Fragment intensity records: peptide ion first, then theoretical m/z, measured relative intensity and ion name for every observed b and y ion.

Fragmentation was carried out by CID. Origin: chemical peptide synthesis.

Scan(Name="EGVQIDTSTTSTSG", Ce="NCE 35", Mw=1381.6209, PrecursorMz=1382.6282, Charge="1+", mz_values=np.array([452.199,527.282,553.246,640.278,642.309,741.326,743.357,830.389,856.353,931.437,969.437,1032.484,1097.496,1119.516,1196.564,1220.564,1253.586,1307.596]), intensity_values=np.array([53,158,53,184,158,211,342,579,290,447,342,1000,368,631,105,631,631,1000]), ion=["y5","b5","y6","y7","b6","y8","b7","b8","y9","b9","y10","b10","y11","b11","y12","b12","y13","b13"])

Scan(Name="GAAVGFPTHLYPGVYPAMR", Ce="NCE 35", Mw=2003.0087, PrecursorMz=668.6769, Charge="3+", mz_values=np.array([200.103,299.171,356.193,445.731,474.249,476.256,503.261,527.263,557.788,583.805,606.314,634.825,637.313,652.334,684.359,701.362,736.381,751.385,765.891,793.403,814.417,824.919,838.421,853.430,890.455,902.964,938.482,951.505,1114.568]), intensity_values=np.array([20,50,20,790,100,20,60,30,310,20,80,30,130,30,70,10,30,270,60,60,10,230,10,1000,390,150,40,30,280]), ion=["b3","b4","b5","y8(2+)","y4","b10(2+)","b6","y9(2+)","b11(2+)","y10(2+)","b12(2+)","b13(2+)","y5","y11(2+)","b14(2+)","b8","y6","y13(2+)","b15(2+)","y7","b16(2+)","y14(2+)","b9","y15(2+)","y8","y16(2+)","y17(2+)","b10","b11"])

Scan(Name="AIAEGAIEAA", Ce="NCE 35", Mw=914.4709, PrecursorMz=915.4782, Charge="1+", mz_values=np.array([385.208,442.230,513.267,531.277,626.351,660.320,731.357,755.393,826.430,844.441]), intensity_values=np.array([10,50,180,30,400,70,110,540,1000,20]), ion=["b4","b5","b6","y6","b7","y7","y8","b8","b9","y9"])

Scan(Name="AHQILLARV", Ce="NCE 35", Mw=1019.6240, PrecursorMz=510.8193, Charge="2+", mz_values=np.array([209.103,225.627,274.187,282.169,286.200,337.162,338.711,342.742,345.224,374.229,406.771,450.246,452.280,458.309,475.301,563.330,571.393,676.414,684.477,747.451,812.535]), intensity_values=np.array([537,21,74,11,21,337,21,21,126,21,42,189,905,358,474,179,379,189,516,74,1000]), ion=["b2","b4(2+)","y2","b5(2+)","y5(2+)","b3","b6(2+)","y6(2+)","y3","b7(2+)","y7(2+)","b4","b8(2+)","y4","y8(2+)","b5","y5","b6","y6","b7","y7"])

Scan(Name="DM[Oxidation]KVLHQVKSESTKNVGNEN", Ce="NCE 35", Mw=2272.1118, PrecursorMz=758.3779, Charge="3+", mz_values=np.array([262.103,263.070,370.692,376.146,391.165,433.168,434.721,484.255,490.233,532.236,546.252,548.303,589.768,591.819,603.317,646.279,653.815,656.340,699.856,703.350,740.376,750.380,767.379,774.374,814.427,835.908,868.435,871.449,875.422,892.450,920.983,941.984,949.494,962.454,967.503,1006.515,1071.036,1091.496,1095.598,1178.528,1306.623]), intensity_values=np.array([11,32,32,11,43,32,43,64,85,43,21,128,32,21,53,74,117,245,149,149,521,1000,21,53,117,138,64,53,96,245,266,181,128,138,128,255,74,32,21,138,21]), ion=["y2","b2","b6(2+)","y3","b3","y4","b7(2+)","b8(2+)","b4","y5","y10(2+)","b9(2+)","y11(2+)","b10(2+)","b5","y6","y12(2+)","b11(2+)","b12(2+)","y13(2+)","b6","b13(2+)","y14(2+)","y7","b14(2+)","y15(2+)","b7","b15(2+)","y8","y16(2+)","b16(2+)","y17(2+)","b17(2+)","y9","b8","b18(2+)","b19(2+)","y10","b9","y11","y12"])

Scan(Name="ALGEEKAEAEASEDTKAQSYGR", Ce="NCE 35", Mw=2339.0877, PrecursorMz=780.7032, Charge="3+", mz_values=np.array([232.140,241.622,371.193,395.204,405.217,455.741,482.236,500.235,513.254,514.748,550.267,577.775,593.783,610.294,621.291,628.330,656.810,658.304,681.331,699.367,715.818,721.331,756.850,766.342,809.426,821.371,828.410,830.389,856.890,865.908,899.447,910.474,920.937,929.937,973.453,985.458,1025.501,1028.490,1049.980,1078.491,1083.495,1099.527,1154.544,1186.559,1241.576,1312.613,1315.601,1430.628,1512.693,1531.676]), intensity_values=np.array([10,20,30,60,60,380,210,70,80,30,20,40,80,250,80,50,150,50,1000,100,40,80,340,70,160,220,150,50,680,100,90,180,390,40,20,310,140,140,30,500,20,100,60,50,60,50,40,160,10,40]), ion=["y2","y4(2+)","b4","y3","y7(2+)","y8(2+)","y4","b5","y9(2+)","b10(2+)","b11(2+)","y10(2+)","b12(2+)","y5","y11(2+)","b6","y12(2+)","b13(2+)","y6","b7","b14(2+)","y13(2+)","y14(2+)","b15(2+)","y7","y15(2+)","b8","b16(2+)","y16(2+)","b17(2+)","b9","y8","y17(2+)","b18(2+)","b19(2+)","y18(2+)","y9","b10","y19(2+)","y20(2+)","b21(2+)","b11","y10","b12","y11","y12","b13","b14","y14","b15"])

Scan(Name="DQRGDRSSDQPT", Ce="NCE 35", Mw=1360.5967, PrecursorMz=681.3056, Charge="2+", mz_values=np.array([345.177,408.191,451.707,457.215,509.221,559.763,572.242,573.250,623.792,790.369,902.407,1017.434]), intensity_values=np.array([40,10,110,40,160,20,50,90,1000,40,40,60]), ion=["y3","b7(2+)","b8(2+)","b4","b9(2+)","y10(2+)","b5","b10(2+)","y11(2+)","y7","b8","b9"])

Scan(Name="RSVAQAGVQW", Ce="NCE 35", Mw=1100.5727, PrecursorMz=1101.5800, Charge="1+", mz_values=np.array([343.209,414.246,432.224,542.305,560.283,613.342,670.363,688.341,759.378,769.432,897.490,945.479]), intensity_values=np.array([20,100,20,180,20,90,180,50,40,430,1000,20]), ion=["b3","b4","y3","b5","y5","b6","b7","y6","y7","b8","b9","y9"])

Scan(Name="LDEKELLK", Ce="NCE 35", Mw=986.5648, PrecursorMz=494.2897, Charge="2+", mz_values=np.array([147.113,229.118,260.197,315.713,358.161,373.281,380.234,437.748,486.256,502.324,615.298,630.419,728.383,759.461,841.467,874.488]), intensity_values=np.array([66,211,66,39,39,118,1000,513,184,145,79,224,145,553,368,171]), ion=["y1","b2","y2","y5(2+)","b3","y3","y6(2+)","y7(2+)","b4","y4","b5","y5","b6","y6","b7","y7"])

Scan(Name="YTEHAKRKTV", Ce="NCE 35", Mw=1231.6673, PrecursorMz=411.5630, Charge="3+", mz_values=np.array([219.134,265.118,266.114,316.216,351.735,365.680,394.161,420.264,484.785,503.330,507.778,531.220,535.309,558.301,631.425,702.462]), intensity_values=np.array([10,100,10,30,60,30,110,160,1000,10,100,80,770,100,20,20]), ion=["y2","b2","b4(2+)","y5(2+)","y6(2+)","b6(2+)","b3","y7(2+)","y8(2+)","y4","b8(2+)","b4","y9(2+)","b9(2+)","y5","y6"])